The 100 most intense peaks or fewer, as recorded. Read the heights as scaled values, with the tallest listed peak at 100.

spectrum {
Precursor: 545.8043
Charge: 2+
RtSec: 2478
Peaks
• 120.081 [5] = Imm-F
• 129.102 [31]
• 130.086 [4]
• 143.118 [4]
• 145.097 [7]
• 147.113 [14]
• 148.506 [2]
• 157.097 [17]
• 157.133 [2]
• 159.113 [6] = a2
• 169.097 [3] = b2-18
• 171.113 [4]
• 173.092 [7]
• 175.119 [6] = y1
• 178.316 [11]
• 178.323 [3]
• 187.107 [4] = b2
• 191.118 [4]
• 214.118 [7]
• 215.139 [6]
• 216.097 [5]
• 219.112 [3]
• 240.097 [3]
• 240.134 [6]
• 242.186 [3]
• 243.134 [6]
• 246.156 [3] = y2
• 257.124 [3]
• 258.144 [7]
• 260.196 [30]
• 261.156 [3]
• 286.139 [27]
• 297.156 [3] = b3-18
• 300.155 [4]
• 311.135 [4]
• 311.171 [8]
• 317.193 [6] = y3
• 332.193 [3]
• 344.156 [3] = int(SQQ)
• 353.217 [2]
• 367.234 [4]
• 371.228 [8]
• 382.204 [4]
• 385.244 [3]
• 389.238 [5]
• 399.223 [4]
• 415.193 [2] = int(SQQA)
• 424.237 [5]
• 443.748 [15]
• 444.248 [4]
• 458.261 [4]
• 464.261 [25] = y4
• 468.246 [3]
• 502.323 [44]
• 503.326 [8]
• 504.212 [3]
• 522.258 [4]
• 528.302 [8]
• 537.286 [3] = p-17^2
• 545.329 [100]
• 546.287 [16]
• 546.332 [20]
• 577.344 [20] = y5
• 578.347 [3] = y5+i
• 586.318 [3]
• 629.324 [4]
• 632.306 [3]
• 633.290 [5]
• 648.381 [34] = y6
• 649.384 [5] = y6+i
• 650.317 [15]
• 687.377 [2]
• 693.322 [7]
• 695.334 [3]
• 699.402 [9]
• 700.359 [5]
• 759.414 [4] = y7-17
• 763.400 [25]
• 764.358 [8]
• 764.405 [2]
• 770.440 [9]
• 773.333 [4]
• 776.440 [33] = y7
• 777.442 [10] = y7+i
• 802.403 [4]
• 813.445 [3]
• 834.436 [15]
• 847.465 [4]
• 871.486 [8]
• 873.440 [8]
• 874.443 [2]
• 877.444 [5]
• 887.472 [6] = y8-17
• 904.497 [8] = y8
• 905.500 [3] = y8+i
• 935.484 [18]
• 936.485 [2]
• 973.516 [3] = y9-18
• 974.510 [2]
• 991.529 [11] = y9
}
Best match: VSQQAIFAAR
Reliability: 99%
Modifications: none
Theoretical neutral mass: 1089.5931 Da
Precursor mass error: +0.9 ppm
Cleavages seen: 9 of 9
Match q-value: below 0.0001
Measured neutral mass: 1089.594 Da
Order taken from the database: none

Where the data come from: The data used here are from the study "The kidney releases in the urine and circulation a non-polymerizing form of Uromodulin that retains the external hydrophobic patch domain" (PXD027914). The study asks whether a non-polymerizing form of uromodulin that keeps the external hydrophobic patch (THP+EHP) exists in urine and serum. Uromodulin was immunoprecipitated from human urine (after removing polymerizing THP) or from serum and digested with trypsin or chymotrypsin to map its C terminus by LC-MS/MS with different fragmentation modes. Sample conditions: organism: Homo sapiens; method: Orbitrap Fusion Lumos, trypsin digest, EThcD. The protease used was trypsin. Fragmented using HCD.